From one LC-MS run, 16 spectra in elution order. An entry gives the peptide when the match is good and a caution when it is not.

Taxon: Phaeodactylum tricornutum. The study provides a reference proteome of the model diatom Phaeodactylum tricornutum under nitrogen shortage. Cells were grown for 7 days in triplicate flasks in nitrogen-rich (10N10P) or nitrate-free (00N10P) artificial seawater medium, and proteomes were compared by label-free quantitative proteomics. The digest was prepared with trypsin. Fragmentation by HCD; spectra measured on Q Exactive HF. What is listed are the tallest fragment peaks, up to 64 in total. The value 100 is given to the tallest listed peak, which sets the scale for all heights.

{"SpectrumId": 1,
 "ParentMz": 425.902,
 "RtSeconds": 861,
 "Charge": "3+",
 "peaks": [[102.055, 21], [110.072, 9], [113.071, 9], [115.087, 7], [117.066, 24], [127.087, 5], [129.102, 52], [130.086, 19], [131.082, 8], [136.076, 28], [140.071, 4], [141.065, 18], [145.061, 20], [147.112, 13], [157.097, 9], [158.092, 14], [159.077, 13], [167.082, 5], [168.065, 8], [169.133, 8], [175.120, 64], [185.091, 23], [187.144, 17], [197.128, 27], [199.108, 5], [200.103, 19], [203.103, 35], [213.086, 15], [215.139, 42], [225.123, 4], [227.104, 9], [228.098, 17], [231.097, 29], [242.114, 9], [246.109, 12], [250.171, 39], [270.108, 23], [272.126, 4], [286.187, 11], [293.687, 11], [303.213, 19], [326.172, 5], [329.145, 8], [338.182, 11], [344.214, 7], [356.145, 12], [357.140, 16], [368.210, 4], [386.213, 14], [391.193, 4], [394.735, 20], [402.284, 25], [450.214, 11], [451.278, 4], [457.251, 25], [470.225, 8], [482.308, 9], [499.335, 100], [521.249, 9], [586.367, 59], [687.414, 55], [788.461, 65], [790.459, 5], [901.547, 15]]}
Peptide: SGTEITTSPVKR (prob. 99%)
Precursor neutral mass: 1274.684 Da
Order not fixed by the main ion series: S1-G2
Peak labels:
102.055 imm. E
117.066 a2
131.082 int GT-28
141.065 int GT-18
145.061 b2
157.097 int SP-28
158.092 y1-17
159.077 int GT
167.082 int SP-18
169.133 int PV-28
175.120 y1
185.091 int SP
187.144 int IT-28
197.128 int PV
203.103 int TT
213.086 int TE-18
215.139 int IT
228.098 b3-18
231.097 int TE
246.109 b3
250.171 y4(2+)
286.187 y2-17
293.687 y5(2+)
303.213 y2
344.214 y6(2+)
357.140 b4-18
394.735 y7(2+)
402.284 y3
451.278 y8(2+)
470.225 b5-18
482.308 y4-17
499.335 y4
586.367 y5
687.414 y6
788.461 y7
901.547 y8

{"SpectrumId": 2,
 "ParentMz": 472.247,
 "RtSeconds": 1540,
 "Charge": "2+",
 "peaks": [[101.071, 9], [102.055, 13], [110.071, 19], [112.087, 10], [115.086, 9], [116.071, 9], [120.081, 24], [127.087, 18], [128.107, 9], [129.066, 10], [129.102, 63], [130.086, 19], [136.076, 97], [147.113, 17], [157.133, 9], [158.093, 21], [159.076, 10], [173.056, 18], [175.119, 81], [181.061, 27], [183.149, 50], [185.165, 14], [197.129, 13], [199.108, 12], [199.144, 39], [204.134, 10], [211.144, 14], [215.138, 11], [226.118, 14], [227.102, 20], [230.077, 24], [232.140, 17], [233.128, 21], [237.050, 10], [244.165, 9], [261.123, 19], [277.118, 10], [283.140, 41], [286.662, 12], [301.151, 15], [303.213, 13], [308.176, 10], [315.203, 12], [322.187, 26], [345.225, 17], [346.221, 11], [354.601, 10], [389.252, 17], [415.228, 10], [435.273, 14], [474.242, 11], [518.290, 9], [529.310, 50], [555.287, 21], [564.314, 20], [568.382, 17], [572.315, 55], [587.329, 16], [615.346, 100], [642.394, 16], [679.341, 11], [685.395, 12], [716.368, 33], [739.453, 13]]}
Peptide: GDGVPELTR (prob. 90%)
Precursor neutral mass: 942.479 Da
Order not fixed by the main ion series: G1-D2, L7-T8
Peak labels:
102.055 imm. E
112.087 imm. R-17
158.093 y1-17
173.056 b2
175.119 y1
230.077 b3
308.176 y5(2+)
389.252 y3
518.290 y4
615.346 y5

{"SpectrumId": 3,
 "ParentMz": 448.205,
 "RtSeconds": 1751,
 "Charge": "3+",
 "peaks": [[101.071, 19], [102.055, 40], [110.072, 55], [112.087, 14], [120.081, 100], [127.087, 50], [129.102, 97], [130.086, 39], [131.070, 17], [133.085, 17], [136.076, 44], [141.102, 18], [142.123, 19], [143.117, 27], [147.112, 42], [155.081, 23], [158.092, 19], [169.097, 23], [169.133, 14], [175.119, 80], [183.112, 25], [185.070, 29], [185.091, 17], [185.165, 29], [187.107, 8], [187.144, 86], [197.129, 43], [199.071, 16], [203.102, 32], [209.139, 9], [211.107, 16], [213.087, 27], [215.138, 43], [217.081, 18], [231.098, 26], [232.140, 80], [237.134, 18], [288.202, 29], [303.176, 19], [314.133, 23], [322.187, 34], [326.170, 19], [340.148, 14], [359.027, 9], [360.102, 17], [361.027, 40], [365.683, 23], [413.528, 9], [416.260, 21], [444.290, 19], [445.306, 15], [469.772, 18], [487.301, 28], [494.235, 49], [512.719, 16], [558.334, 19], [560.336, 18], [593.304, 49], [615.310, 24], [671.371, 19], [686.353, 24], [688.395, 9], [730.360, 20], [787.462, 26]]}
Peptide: GPDEDVHVFDGR (prob. 90%)
Precursor neutral mass: 1341.593 Da
Order not fixed by the main ion series: G1-P2, D3-V6, F9-D10
Peak labels:
102.055 imm. E
110.072 imm. H
112.087 imm. R-17
120.081 imm. F
127.087 a2
155.081 b2
158.092 y1-17
175.119 y1
232.140 y2
360.102 int DED
365.683 y6(2+)
494.235 y4
593.304 y5
730.360 y6

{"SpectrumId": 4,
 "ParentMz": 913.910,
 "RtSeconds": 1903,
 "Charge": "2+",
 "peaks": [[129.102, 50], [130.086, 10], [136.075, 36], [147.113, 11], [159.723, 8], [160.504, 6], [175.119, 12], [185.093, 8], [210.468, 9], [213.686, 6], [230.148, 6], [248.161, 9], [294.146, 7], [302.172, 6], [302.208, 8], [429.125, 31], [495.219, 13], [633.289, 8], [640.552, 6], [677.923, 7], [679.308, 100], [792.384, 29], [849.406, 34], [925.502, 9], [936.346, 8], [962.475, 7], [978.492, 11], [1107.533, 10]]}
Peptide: (pyro)-QSDDYKESVLPSSC(cam)TK (prob. 99%)
Precursor neutral mass: 1825.805 Da
Order not fixed by the main ion series: Q1-D4, Y5-K6, P11-S12, S13-C14
Peak labels:
129.102 y1-18
130.086 y1-17
136.075 imm. Y
147.113 y1
185.093 int PS
230.148 y2-18
248.161 y2
429.125 b4
495.219 y4
679.308 y6
792.384 y7
936.346 b8
978.492 y9
1107.533 y10

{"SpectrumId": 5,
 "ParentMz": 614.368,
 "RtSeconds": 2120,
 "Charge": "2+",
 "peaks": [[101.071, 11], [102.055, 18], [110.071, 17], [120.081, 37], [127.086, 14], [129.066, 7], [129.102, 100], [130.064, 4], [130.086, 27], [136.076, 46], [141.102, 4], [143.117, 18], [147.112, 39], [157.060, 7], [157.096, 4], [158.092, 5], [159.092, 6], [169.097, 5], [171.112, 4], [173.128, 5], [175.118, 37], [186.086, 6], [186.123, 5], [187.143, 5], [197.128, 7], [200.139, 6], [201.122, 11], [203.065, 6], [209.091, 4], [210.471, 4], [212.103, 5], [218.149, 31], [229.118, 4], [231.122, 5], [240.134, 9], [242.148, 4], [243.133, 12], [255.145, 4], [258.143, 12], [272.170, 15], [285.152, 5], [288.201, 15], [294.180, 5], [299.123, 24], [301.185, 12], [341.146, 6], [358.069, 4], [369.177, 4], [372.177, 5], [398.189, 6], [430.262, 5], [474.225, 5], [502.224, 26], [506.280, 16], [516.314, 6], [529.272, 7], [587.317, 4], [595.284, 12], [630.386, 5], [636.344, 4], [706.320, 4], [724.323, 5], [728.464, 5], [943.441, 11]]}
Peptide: KEELLVGQIAK (prob. 99%)
Precursor neutral mass: 1226.721 Da
Order not fixed by the main ion series: K1-E2, E3-L4, L5-V6, G7-I9
Peak labels:
101.071 imm. Q
102.055 imm. E
129.102 y1-18
130.086 y1-17
147.112 y1
200.139 y2-18
201.122 y2-17
218.149 y2
240.134 b2-18
258.143 b2
369.177 b3-18
516.314 y5
728.464 y7

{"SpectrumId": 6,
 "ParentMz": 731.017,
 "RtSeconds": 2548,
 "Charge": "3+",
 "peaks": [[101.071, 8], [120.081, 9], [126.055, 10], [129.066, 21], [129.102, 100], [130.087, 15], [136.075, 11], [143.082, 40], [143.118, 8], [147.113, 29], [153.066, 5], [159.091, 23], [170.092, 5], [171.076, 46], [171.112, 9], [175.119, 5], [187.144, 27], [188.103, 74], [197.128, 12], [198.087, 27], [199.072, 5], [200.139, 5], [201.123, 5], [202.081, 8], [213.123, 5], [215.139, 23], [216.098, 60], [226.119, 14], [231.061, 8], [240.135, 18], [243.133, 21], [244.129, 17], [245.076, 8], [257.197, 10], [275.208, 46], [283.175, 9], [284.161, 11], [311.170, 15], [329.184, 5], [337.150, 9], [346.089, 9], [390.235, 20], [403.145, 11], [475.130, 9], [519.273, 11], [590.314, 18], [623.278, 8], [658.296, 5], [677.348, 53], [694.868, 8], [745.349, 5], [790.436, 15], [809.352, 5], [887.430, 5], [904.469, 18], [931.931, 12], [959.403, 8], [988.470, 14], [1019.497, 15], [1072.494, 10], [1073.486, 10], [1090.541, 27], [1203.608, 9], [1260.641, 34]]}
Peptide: NTLDDDEKGLADNLSAEDKK (prob. 99%)
Precursor neutral mass: 2190.029 Da
Order not fixed by the main ion series: N1-T2, D4-E7
Peak labels:
129.102 y1-18
130.087 y1-17
143.118 int GL-28
147.113 y1
171.112 int GL
187.144 int TL-28
188.103 a2
197.128 int TL-18
198.087 b2-18
199.072 b2-17
201.123 int LS
215.139 int TL
216.098 b2
231.061 int DD
244.129 int DK
245.076 int DE
257.197 y2-18
275.208 y2
311.170 b3-18
329.184 b3
346.089 int DDD
390.235 y3
403.145 int SAED
475.130 int DDDE
519.273 y4
590.314 y5
677.348 y6
694.868 y13(2+)
790.436 y7
887.430 y8-17
904.469 y8
931.931 y17(2+)
988.470 y18(2+)
1019.497 y9
1090.541 y10
1203.608 y11
1260.641 y12

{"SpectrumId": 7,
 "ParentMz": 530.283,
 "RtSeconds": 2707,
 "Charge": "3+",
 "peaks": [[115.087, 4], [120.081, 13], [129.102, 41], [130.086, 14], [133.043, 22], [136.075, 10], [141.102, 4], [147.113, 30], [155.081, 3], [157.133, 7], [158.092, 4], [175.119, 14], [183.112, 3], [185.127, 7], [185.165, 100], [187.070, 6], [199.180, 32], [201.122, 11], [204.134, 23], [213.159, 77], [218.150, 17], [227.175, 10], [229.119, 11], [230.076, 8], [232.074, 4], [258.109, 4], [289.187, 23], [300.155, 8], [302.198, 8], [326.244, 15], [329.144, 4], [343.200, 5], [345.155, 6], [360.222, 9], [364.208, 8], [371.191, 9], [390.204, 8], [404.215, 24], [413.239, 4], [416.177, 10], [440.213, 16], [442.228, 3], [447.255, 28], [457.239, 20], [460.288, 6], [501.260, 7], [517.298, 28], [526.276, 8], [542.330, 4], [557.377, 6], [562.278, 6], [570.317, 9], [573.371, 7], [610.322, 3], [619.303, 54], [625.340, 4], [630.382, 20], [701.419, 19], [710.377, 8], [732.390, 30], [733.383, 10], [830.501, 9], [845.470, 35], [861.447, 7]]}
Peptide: KVDNIGTC(cam)ALIDAAK (prob. 99%)
Precursor neutral mass: 1587.827 Da
Order not fixed by the main ion series: K1-D3, I5-T7
Peak labels:
129.102 y1-18
130.086 y1-17
133.043 imm. C(cam)
147.113 y1
201.122 y2-17
218.150 y2
258.109 int DAA
289.187 y3
300.155 int IDA
329.144 int VDN
343.200 b3
371.191 int IDAA
404.215 y4
413.239 int ALID
440.213 b4-17
442.228 int VDNI
457.239 b4
501.260 y10-18(2+)
517.298 y5
610.322 b6-17
630.382 y6
701.419 y7
710.377 b7-18
861.447 y8

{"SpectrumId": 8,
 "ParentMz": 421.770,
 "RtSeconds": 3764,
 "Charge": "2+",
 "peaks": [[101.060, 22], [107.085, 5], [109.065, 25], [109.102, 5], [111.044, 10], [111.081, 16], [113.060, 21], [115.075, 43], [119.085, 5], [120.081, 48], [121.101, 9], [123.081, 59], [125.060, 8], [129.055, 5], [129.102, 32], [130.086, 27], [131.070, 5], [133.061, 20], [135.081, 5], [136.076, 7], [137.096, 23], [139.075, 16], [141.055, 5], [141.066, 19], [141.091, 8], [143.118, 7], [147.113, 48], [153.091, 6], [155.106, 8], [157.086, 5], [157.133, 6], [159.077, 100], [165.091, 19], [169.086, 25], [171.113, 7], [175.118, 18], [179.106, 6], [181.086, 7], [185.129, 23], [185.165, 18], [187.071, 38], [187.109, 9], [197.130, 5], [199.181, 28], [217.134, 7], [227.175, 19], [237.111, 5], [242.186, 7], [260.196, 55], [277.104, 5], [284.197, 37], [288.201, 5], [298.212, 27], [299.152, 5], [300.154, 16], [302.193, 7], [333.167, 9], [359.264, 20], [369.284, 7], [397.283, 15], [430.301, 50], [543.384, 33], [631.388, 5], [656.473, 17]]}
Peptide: unidentified
Precursor neutral mass: 841.525 Da

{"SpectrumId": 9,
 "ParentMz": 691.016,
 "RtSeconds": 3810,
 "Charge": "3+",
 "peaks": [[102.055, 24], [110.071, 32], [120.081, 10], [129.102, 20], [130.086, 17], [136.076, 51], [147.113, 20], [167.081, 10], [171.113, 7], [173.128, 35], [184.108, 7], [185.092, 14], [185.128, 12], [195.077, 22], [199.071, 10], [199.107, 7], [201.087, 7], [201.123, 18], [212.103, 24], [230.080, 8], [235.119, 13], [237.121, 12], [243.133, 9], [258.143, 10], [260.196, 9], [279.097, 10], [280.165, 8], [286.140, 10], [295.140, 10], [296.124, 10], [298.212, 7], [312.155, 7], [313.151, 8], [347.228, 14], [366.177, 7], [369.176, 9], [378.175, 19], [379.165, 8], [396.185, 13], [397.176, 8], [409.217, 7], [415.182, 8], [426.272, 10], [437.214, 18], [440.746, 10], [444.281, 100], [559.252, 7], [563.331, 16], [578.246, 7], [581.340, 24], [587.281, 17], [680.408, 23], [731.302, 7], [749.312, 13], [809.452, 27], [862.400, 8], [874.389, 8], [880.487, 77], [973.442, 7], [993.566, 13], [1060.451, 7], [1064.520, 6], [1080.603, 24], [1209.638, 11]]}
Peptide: NPTTYDGLESIAEVHPSIK (prob. 95%)
Precursor neutral mass: 2070.026 Da
Order not fixed by the main ion series: N1-P2, T4-G7
Peak labels:
102.055 imm. E
110.071 imm. H
129.102 y1-18
130.086 y1-17
136.076 imm. Y
147.113 y1
167.081 int PS-18
171.113 int GL
173.128 int SI-28
184.108 a2
185.092 int PS
185.128 int IA
195.077 b2-17
199.107 int PT
201.087 int AE
201.123 int SI
212.103 b2
235.119 int HP
243.133 int LE
260.196 y2
279.097 int YD
286.140 int DGL
295.140 b3-18
296.124 b3-17
313.151 b3
347.228 y3
366.177 int EVH
396.185 b4-18
397.176 b4-17
415.182 int DGLE
426.272 y4-18
437.214 int AEVH
440.746 y8(2+)
444.281 y4
559.252 b5-18
563.331 y5-18
578.246 int PTTYD
581.340 y5
680.408 y6
731.302 b7-18
749.312 b7
809.452 y7
862.400 b8
880.487 y8
993.566 y9
1060.451 b10-18
1080.603 y10
1209.638 y11

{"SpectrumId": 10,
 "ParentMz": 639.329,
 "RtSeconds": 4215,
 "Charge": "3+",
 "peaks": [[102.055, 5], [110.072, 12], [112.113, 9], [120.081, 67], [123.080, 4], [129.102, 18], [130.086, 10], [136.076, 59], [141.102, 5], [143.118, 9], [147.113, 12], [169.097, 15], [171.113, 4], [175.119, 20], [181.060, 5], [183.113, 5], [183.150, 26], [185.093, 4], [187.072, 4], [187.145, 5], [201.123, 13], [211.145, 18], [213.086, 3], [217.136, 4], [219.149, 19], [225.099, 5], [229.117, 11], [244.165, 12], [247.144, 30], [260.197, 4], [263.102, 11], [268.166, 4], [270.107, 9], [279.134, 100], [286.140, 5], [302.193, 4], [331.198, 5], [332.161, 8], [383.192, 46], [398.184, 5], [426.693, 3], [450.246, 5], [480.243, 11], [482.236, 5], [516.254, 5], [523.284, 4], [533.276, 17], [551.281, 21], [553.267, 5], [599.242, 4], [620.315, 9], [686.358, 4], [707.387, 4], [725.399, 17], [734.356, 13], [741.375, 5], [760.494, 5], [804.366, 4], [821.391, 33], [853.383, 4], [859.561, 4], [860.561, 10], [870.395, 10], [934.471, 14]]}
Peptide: QNPNGSITGIISNSPNFR (prob. 90%)
Precursor neutral mass: 1914.965 Da
Order not fixed by the main ion series: Q1-I10, S14-F17
Peak labels:
120.081 imm. F
175.119 y1
225.099 b2-18
516.254 y4-17
620.315 y5
734.356 y6
804.366 y7-17
821.391 y7
934.471 y8

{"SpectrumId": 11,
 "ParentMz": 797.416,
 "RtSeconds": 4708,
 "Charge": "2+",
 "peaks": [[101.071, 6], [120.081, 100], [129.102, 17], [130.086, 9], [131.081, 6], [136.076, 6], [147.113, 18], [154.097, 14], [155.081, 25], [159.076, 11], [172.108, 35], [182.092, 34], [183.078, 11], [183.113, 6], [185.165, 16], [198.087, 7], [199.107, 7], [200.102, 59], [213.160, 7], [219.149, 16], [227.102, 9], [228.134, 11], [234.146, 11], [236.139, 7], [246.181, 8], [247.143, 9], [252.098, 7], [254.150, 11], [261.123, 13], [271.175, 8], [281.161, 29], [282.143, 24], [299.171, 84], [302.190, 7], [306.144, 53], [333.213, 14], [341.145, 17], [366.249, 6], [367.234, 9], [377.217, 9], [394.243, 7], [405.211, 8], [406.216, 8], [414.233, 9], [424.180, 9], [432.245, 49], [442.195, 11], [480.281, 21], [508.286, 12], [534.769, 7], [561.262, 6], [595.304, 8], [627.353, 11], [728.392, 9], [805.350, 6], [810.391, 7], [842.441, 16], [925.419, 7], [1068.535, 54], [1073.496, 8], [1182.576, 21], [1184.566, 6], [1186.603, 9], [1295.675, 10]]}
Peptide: QAVINPENTFFSVK (prob. 99%)
Precursor neutral mass: 1592.817 Da
Order not fixed by the main ion series: Q1-A2, P6-E7
Peak labels:
101.071 a1
120.081 imm. F
129.102 y1-18
130.086 y1-17
147.113 y1
172.108 a2
182.092 b2-18
183.078 b2-17
185.165 int VI-28
199.107 int PE-28
200.102 b2
213.160 int VI
227.102 int PE
228.134 int IN
246.181 y2
271.175 a3
281.161 b3-18
282.143 b3-17
299.171 b3
333.213 y3
341.145 int NPE
394.243 b4-18
442.195 int PENT
480.281 y4
508.286 b5-18
534.769 y9(2+)
627.353 y5
728.392 y6
842.441 y7
1068.535 y9
1182.576 y10

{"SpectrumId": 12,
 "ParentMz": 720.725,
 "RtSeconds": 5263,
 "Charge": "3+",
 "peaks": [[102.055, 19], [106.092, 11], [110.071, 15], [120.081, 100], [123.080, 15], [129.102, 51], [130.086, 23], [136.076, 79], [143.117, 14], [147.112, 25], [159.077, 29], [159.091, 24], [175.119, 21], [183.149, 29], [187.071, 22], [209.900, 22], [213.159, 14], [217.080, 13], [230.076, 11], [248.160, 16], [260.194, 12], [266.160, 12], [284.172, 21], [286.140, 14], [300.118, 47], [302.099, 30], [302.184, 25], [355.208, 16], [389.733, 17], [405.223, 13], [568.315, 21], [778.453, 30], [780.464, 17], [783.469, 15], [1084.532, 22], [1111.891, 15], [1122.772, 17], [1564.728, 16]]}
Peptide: DADIGKIELEIANPIAAAAHK (prob. 90%)
Precursor neutral mass: 2159.153 Da
Order not fixed by the main ion series: D1-A2, I4-E10, I11-N13, P14-I15
Peak labels:
102.055 imm. E
110.071 imm. H
129.102 y1-18
130.086 y1-17
147.112 y1
159.077 a2
187.071 b2
266.160 y2-18
284.172 y2
286.140 int DIG
302.099 b3
355.208 y3
389.733 y8(2+)
568.315 y6
778.453 y8
1084.532 b10

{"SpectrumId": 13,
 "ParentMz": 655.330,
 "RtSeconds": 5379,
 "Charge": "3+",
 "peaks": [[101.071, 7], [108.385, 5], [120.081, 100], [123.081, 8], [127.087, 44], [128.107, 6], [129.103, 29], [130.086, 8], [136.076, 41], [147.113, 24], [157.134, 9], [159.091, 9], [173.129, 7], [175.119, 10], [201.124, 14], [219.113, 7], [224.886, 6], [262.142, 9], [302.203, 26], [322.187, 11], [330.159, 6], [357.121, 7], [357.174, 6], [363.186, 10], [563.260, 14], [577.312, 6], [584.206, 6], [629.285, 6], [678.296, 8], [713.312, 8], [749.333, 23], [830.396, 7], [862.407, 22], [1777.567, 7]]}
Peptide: unassigned
Precursor neutral mass: 1962.968 Da

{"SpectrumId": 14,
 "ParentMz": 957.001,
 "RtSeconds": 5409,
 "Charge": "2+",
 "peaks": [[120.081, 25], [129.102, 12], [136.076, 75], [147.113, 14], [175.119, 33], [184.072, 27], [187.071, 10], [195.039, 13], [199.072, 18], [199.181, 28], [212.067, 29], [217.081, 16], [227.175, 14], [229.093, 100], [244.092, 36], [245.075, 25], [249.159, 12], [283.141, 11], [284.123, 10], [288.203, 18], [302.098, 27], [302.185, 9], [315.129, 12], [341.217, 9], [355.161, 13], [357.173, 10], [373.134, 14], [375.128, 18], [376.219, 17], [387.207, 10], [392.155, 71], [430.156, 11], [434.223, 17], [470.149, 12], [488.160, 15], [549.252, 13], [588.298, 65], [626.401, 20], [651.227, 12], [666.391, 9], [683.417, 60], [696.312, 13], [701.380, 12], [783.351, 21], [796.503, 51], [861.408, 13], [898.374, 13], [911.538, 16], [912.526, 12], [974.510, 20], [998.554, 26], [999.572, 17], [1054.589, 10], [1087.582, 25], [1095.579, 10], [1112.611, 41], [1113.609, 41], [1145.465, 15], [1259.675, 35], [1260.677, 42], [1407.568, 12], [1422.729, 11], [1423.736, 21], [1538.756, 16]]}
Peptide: LINEADAVILC(cam)LPDAASK (prob. 90%)
Precursor neutral mass: 1911.987 Da
Order not fixed by the main ion series: E4-V8, P13-D14, A15-S17
Peak labels:
129.102 y1-18
147.113 y1
199.181 a2
227.175 b2
341.217 b3
376.219 y4
588.298 y6
701.380 y7
861.408 y8
1087.582 y10

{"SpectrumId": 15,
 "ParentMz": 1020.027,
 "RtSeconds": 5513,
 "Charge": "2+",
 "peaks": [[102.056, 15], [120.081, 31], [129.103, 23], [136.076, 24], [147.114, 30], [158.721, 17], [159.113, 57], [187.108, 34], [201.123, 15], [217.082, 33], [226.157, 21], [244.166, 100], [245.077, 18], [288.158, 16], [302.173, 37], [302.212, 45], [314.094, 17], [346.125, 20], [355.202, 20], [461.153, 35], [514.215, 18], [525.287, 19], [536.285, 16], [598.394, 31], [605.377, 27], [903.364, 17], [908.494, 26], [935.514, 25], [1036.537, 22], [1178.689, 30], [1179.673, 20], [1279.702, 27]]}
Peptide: SVTDEDLTAMAGHILLQPK (prob. 90%)
Precursor neutral mass: 2038.039 Da
Order not fixed by the main ion series: S1-V2, D4-L7, A9-I14, L15-Q17
Peak labels:
102.056 imm. E
129.103 y1-18
147.114 y1
159.113 a2
187.108 b2
201.123 int VT
217.082 int TD
226.157 y2-18
244.166 y2
245.077 int DE
288.158 b3
346.125 int TDE
355.202 y3-17
461.153 int TDED
514.215 b5-18
598.394 y5
1178.689 y11
1279.702 y12

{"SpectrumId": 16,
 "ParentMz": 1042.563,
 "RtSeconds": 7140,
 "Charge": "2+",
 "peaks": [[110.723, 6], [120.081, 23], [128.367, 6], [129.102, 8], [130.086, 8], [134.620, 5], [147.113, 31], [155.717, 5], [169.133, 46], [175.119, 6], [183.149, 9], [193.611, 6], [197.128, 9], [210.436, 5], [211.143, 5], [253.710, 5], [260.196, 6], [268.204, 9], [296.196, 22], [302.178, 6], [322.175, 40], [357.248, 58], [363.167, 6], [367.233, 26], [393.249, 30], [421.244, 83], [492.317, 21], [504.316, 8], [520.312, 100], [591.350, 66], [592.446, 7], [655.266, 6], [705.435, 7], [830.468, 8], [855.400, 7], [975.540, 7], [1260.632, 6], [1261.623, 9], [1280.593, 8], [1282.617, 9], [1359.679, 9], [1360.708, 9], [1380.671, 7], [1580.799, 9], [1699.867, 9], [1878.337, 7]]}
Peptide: not identified
Precursor neutral mass: 2083.111 Da